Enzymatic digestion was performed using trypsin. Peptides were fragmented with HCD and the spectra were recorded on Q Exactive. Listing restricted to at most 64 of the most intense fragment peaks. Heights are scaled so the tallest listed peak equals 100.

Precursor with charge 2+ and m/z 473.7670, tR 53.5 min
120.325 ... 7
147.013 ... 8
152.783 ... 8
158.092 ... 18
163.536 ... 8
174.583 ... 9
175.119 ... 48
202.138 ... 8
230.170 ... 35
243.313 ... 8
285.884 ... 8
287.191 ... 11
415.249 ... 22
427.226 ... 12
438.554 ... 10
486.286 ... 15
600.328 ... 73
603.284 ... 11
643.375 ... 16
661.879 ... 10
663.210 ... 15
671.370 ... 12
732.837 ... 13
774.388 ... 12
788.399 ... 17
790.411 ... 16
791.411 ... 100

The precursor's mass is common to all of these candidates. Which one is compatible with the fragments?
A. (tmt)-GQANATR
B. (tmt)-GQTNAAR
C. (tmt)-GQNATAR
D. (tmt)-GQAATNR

A fits best. Counting the matched b and y ions gives 6 for A, 3 for B, 4 for C and 4 for D.

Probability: 98%
Peak assignments: 158.092 (y1-NH3), 175.119 (y1), 230.170 (tag ion), 287.191 (b1), 415.249 (b2), 486.286 (b3), 600.328 (b4), 643.375 (a5), 671.370 (b5)